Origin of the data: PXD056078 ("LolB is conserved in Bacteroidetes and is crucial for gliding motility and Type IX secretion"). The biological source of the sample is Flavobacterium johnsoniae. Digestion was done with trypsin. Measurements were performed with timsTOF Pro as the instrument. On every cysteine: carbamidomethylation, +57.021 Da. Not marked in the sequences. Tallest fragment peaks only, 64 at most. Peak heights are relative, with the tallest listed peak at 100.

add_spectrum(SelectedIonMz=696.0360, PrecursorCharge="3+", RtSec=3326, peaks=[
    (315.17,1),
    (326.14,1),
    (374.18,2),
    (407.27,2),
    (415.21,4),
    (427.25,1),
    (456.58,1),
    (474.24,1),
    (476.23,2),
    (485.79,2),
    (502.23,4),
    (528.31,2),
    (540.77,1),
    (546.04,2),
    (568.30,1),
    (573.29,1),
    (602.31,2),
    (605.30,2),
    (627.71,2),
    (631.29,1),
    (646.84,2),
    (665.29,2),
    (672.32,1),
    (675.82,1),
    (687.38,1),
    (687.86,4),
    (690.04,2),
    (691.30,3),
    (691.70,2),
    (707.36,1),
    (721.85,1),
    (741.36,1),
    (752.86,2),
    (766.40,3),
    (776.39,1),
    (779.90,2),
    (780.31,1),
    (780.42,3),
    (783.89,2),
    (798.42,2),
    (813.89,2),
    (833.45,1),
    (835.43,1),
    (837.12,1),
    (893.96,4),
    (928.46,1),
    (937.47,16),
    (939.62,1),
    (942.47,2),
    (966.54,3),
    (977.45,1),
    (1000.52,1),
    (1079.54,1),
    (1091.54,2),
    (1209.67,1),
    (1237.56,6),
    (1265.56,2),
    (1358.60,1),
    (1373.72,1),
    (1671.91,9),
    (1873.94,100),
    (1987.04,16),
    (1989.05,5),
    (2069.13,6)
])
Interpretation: VISDLWYDKSIEMVLFK
Posterior probability: 0.99
Modifications: none | Molecular formula: C99H152N20O27S | Precursor error: +0.2 ppm | Matched intensity: 66% | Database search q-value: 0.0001 | From protein: Glyceraldehyde-3-phosphate dehydrogenase (SAMN05444388_102659, A0A1M5JR67) | Species: Flavobacterium johnsoniae | Stretches of unproven order: W6-Y7, D8-K9, S10-I11, E12-V14, L15-K17
Fragment assignments: 407.27 [y3]; 766.40 [y6]; 966.54 [y8]; 1209.67 [y10]; 779.90 [y12^2]; 1671.91 [y13]; 893.96 [y14^2]; 1873.94 [y15]; 937.47 [y15^2]; 1987.04 [y16]; 415.21 [b4]; 528.31 [b5]; 928.46 [y15-18^2]; 690.04 [prec-18^3]; 374.18 [IEM internal]; 502.23 [SDLW internal]